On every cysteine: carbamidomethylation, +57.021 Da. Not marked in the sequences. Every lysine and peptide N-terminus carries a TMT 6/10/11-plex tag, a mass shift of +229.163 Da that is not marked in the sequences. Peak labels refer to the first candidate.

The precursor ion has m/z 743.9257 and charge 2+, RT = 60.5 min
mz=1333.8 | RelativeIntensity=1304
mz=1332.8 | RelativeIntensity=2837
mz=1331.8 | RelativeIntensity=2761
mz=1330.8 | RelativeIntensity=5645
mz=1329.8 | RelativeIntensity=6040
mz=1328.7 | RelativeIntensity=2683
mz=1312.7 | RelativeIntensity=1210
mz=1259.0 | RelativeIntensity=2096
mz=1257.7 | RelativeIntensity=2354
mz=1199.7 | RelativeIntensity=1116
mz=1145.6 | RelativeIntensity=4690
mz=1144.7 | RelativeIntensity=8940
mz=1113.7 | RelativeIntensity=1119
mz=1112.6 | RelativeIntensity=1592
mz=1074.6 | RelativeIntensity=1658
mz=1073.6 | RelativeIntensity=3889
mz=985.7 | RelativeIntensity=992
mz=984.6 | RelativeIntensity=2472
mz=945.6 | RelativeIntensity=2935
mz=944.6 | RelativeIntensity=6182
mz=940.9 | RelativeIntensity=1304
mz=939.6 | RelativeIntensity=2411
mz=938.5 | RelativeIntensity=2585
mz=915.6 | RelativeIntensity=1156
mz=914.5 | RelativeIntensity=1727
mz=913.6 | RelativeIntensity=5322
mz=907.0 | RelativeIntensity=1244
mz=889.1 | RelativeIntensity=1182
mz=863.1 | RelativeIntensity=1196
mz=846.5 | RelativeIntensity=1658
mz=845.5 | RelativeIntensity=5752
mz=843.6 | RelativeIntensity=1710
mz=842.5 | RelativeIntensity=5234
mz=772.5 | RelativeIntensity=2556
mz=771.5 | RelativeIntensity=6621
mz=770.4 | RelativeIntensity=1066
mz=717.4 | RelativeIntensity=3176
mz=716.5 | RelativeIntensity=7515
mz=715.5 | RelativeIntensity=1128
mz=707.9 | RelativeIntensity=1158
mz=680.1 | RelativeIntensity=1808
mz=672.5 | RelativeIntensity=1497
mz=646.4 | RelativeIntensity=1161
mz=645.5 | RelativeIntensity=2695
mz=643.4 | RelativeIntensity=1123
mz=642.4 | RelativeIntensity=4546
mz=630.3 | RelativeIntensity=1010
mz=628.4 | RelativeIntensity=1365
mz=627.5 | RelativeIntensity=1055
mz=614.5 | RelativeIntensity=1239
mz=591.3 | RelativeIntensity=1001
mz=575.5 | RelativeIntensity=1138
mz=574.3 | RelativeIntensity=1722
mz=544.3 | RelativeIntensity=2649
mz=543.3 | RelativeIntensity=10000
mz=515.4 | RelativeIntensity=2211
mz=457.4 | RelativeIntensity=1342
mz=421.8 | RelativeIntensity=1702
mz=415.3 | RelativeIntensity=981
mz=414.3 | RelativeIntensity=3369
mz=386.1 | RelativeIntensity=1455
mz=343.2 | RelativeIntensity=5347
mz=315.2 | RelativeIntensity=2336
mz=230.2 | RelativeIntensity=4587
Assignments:
574.3,y5+
645.5,y6+
716.5,y7+
845.5,y8+
944.6,y9+
1073.6,y10+
1144.7,y11+
343.2,b1+
414.3,b2+
543.3,b3+
642.4,b4+
771.5,b5+
842.5,b6+
913.6,b7+
984.6,b8+
1112.6,b9+
1199.7,b10+
1312.7,b11+
315.2,a1+
515.4,a3+
614.5,a4+
415.3,b2+ isotope
544.3,b3+ isotope
643.4,b4+ isotope
646.4,y6+ isotope
717.4,y7+ isotope
772.5,b5+ isotope
843.6,b6+ isotope
846.5,y8+ isotope
914.5,b7+ isotope
945.6,y9+ isotope
985.7,b8+ isotope
1074.6,y10+ isotope
1113.7,b9+ isotope
1145.6,y11+ isotope
What it could be:
1) LAEVEAAAQSLR [secure]
Modifications: only the fixed ones | Theoretical neutral mass: 1485.8354 Da | Precursor error: +1.0 ppm | Intensity explained: 67% | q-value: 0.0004 | Protein: GRIP domain-containing protein (PCAL00307_LOCUS17633, A0A7S4A3B2) | Species: Pelagomonas calceolata | Residues the ladder does not order: none

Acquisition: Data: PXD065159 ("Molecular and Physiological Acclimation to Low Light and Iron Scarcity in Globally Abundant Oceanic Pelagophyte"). Species: Pelagomonas calceolata. The study examines how the marine pelagophyte Pelagomonas calceolata acclimates to combined iron and light limitation. Cultures grown at high or low light and iron replete, deplete, or iron-resupplied were sampled at day and night for TMT-labelled proteomics, pooled into five TMT 10-plex sets with internal reference channels and fractionated by high-pH chromatography. Digested with trypsin. Run on LTQ Orbitrap Velos, fragmented with CID. Expect fragment mass errors of up to 0.5 m/z.